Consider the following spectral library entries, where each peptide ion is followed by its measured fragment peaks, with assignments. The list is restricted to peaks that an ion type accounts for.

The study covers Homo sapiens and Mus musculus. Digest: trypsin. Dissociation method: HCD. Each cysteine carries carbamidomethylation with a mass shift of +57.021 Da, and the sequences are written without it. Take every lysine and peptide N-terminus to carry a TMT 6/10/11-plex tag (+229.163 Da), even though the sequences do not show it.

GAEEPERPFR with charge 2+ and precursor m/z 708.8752
112.086	67	imm R-NH3
175.118	266	y1
230.169	999	tag ion
287.191	148	b1
330.231	112	a2
358.227	133	b2
402.212	119	y3-NH3
419.238	259	y3
459.278	137	a3
487.268	233	b3
499.756	123	b7++
588.316	250	a4
598.296	85	b4-H2O
616.313	501	b4
700.362	327	prec-NH3++
784.408	202	y6-NH3
801.434	126	y6
842.401	204	b6
Confidence in the match: near certain, 99%

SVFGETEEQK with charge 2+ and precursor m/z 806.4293
230.170	999	tag ion
289.207	79	a1
317.202	308	b1
376.275	205	y1
388.275	93	a2
416.270	201	b2
504.331	89	y2
535.341	48	a3
563.331	156	b3
620.355	68	b4
633.377	88	y3
749.400	137	b5
762.418	45	y4
797.442	51	prec-H2O++
850.446	45	b6
863.452	62	y5
979.485	88	b7
992.514	38	y6
1049.527	120	y7
1108.544	67	b8
1196.584	118	y8
1295.661	47	y9
Confidence in the match: very likely, 90%

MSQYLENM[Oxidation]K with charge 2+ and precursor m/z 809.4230
230.170	999	tag ion
333.215	189	a1
361.210	266	b1
376.275	197	y1
379.160	40	SQY internal
420.248	62	a2
448.242	208	b2
459.312	160	y2-CH4SO
523.307	19	y2
548.306	120	a3
558.289	48	b3-H2O
573.354	177	y3-CH4SO
576.300	320	b3
637.349	34	y3
702.397	148	y4-CH4SO
711.368	167	a4
739.363	311	b4
777.421	998	prec-CH4SO++
800.416	14	prec-H2O++
815.479	136	y5-CH4SO
824.449	68	a5
852.445	216	b5
879.474	24	y5
953.497	62	a6
978.539	98	y6-CH4SO
981.487	235	b6
1067.537	77	a7
1095.531	148	b7
1178.562	34	b8-CH4SO
1193.627	110	y8-CH4SO
Confidence in the match: near certain, 99%